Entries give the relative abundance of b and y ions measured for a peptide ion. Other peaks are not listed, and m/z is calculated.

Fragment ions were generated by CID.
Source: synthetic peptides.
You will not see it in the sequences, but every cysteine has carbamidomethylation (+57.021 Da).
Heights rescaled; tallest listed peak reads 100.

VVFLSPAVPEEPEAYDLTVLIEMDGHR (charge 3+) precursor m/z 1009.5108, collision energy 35
459.297:2 (b4)
546.329:9 (b5)
615.267:4 (y5)
714.419:5 (b7)
744.309:2 (y6)
813.487:30 (b8)
857.393:9 (y7)
929.954:4 (y16²⁺)
970.477:2 (y8)
1107.523:100 (y19²⁺)
1157.057:7 (y20²⁺)
1192.576:7 (y21²⁺)
1241.102:70 (y22²⁺)
1284.618:46 (y23²⁺)
1341.160:4 (y24²⁺)

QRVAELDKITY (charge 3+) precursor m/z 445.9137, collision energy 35
182.081:26 (y1)
228.140:2 (b4²⁺)
283.129:9 (y2)
285.167:2 (b2)
292.661:16 (b5²⁺)
320.171:2 (y5²⁺)
349.203:17 (b6²⁺)
376.713:28 (y6²⁺)
384.235:3 (b3)
396.213:2 (y3)
406.717:5 (b7²⁺)
455.272:6 (b4)
470.764:3 (b8²⁺)
524.308:6 (y4)
527.306:16 (b9²⁺)
577.830:100 (b10²⁺)
584.315:22 (b5)
604.338:1 (y10²⁺)
639.335:35 (y5)
697.399:2 (b6)
752.419:12 (y6)
812.426:2 (b7)

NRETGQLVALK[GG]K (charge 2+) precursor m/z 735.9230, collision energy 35
271.151:13 (b2)
343.664:5 (b6²⁺)
389.251:49 (y2)
393.266:1 (y6²⁺)
400.194:9 (b3)
449.741:5 (b8²⁺)
457.295:4 (y7²⁺)
485.259:8 (b9²⁺)
485.806:2 (y8²⁺)
501.242:7 (b4)
502.335:24 (y3)
536.330:2 (y9²⁺)
541.801:4 (b10²⁺)
558.263:5 (b5)
573.372:62 (y4)
600.851:23 (y10²⁺)
662.870:27 (b11²⁺)
672.440:23 (y5)
678.902:46 (y11²⁺)
686.322:31 (b6)
785.524:11 (y6)
799.406:30 (b7)
898.474:100 (b8)
913.583:4 (y7)
969.511:59 (b9)
970.604:26 (y8)
1071.652:5 (y9)
1082.595:84 (b10)
1200.695:8 (y10)
1324.733:22 (b11)

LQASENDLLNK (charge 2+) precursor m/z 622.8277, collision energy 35
242.150:21 (b2)
261.156:5 (y2)
313.187:8 (b3)
374.240:5 (y3)
400.219:1 (b4)
487.324:5 (y4)
529.262:2 (b5)
566.286:8 (y10²⁺)
602.351:3 (y5)
716.394:9 (y6)
758.332:3 (b7)
845.436:8 (y7)
871.416:3 (b8)
932.468:30 (y8)
984.500:6 (b9)
1003.505:100 (y9)
1098.543:3 (b10)

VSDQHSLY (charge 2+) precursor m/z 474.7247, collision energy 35
182.081:60 (y1)
187.108:21 (b2)
284.130:3 (b5²⁺)
295.165:4 (y2)
302.135:3 (b3)
327.646:1 (b6²⁺)
381.674:4 (y6²⁺)
382.197:5 (y3)
384.188:28 (b7²⁺)
425.190:7 (y7²⁺)
430.193:4 (b4)
519.256:6 (y4)
567.252:7 (b5)
647.315:6 (y5)
654.284:5 (b6)
762.342:40 (y6)
767.368:100 (b7)
849.374:29 (y7)

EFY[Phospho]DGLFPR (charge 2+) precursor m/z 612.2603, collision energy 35
175.119:3 (y1)
272.172:82 (y2)
277.118:1 (b2)
419.240:100 (y3)
474.205:3 (y7²⁺)
520.148:7 (b3)
532.324:5 (y4)
547.739:1 (y8²⁺)
589.346:16 (y5)
635.175:3 (b4)
704.373:13 (y6)
805.280:5 (b6)
947.402:9 (y7)
952.349:5 (b7)
1049.402:2 (b8)

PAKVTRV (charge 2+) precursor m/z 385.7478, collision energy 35
118.086:2 (y1)
169.097:27 (b2)
274.187:4 (y2)
297.192:20 (b3)
301.703:62 (y5²⁺)
327.208:32 (b6²⁺)
337.221:36 (y6²⁺)
375.235:50 (y3)
396.261:18 (b4)
474.303:100 (y4)
497.308:2 (b5)
602.398:83 (y5)
653.409:4 (b6)
673.436:26 (y6)

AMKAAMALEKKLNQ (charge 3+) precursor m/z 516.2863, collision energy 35
203.085:3 (b2)
261.119:2 (y2)
315.700:4 (y5²⁺)
331.180:2 (b3)
380.222:2 (y6²⁺)
394.712:1 (b8²⁺)
402.217:5 (b4)
436.764:4 (y7²⁺)
459.233:1 (b9²⁺)
472.282:4 (y8²⁺)
473.254:11 (b5)
502.298:4 (y4)
537.802:2 (y9²⁺)
573.321:9 (y10²⁺)
587.328:3 (b11²⁺)
604.295:3 (b6)
608.840:42 (y11²⁺)
630.393:8 (y5)
643.870:7 (b12²⁺)
672.887:100 (y12²⁺)
675.332:12 (b7)
700.891:22 (b13²⁺)
738.407:5 (y13²⁺)
759.436:7 (y6)
788.416:3 (b8)
872.520:2 (y7)
917.458:3 (b9)

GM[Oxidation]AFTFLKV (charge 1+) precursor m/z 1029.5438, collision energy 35
359.265:7 (y3)
423.170:3 (b4)
506.334:41 (y4)
524.217:7 (b5)
607.381:61 (y5)
671.286:30 (b6)
754.450:18 (y6)
784.370:100 (b7)
825.487:20 (y7)
912.465:54 (b8)
972.522:5 (y8)

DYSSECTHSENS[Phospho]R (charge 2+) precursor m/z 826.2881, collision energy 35
366.130:3 (b3)
456.160:4 (y3)
582.204:6 (b5)
598.712:3 (b10²⁺)
600.211:4 (y9²⁺)
643.727:9 (y10²⁺)
672.235:7 (y5)
687.243:13 (y11²⁺)
742.235:2 (b6)
768.775:100 (y12²⁺)
809.294:12 (y6)
843.283:2 (b7)
910.341:2 (y7)
980.341:10 (b8)
1067.373:5 (b9)
1070.372:4 (y8)
1196.416:5 (b10)
1286.447:2 (y10)
1310.459:2 (b11)

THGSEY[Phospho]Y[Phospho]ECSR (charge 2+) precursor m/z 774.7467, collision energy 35
239.114:26 (b2)
262.151:1 (y2)
296.135:7 (b3)
383.167:5 (b4)
397.631:1 (y5²⁺)
422.182:8 (y3)
512.210:5 (b5)
519.145:1 (y6²⁺)
551.224:6 (y4)
583.667:4 (y7²⁺)
627.183:3 (y8²⁺)
655.693:3 (y9²⁺)
687.691:4 (b10²⁺)
724.223:39 (y10²⁺)
755.240:8 (b6)
794.254:8 (y5)
998.269:1 (b7)
1037.284:21 (y6)
1127.312:5 (b8)
1166.326:1 (y7)
1253.358:27 (y8)
1287.343:3 (b9)
1310.380:100 (y9)
1374.375:3 (b10)

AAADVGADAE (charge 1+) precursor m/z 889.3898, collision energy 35
329.146:4 (b4)
405.162:1 (y4)
428.214:15 (b5)
462.183:10 (y5)
485.235:11 (b6)
556.273:30 (b7)
561.251:17 (y6)
671.299:54 (b8)
676.278:10 (y7)
742.337:100 (b9)
747.316:18 (y8)
818.353:4 (y9)

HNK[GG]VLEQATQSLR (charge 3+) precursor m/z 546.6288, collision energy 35
175.119:9 (y1)
252.109:6 (b2)
288.203:11 (y2)
297.161:8 (b4²⁺)
302.674:6 (y5²⁺)
353.703:22 (b5²⁺)
375.235:33 (y3)
402.222:15 (y7²⁺)
418.225:39 (b6²⁺)
466.743:9 (y8²⁺)
482.254:56 (b7²⁺)
494.247:9 (b3)
503.294:72 (y4)
517.773:46 (b8²⁺)
523.285:16 (y9²⁺)
568.296:20 (b9²⁺)
572.820:3 (y10²⁺)
593.315:26 (b4)
604.341:100 (y5)
632.326:15 (b10²⁺)
675.378:79 (y6)
693.889:16 (y11²⁺)
706.399:46 (b5)
732.384:8 (b12²⁺)
750.910:15 (y12²⁺)
803.437:34 (y7)
835.442:22 (b6)
932.480:12 (y8)
963.501:6 (b7)
1034.538:3 (b8)
1045.564:3 (y9)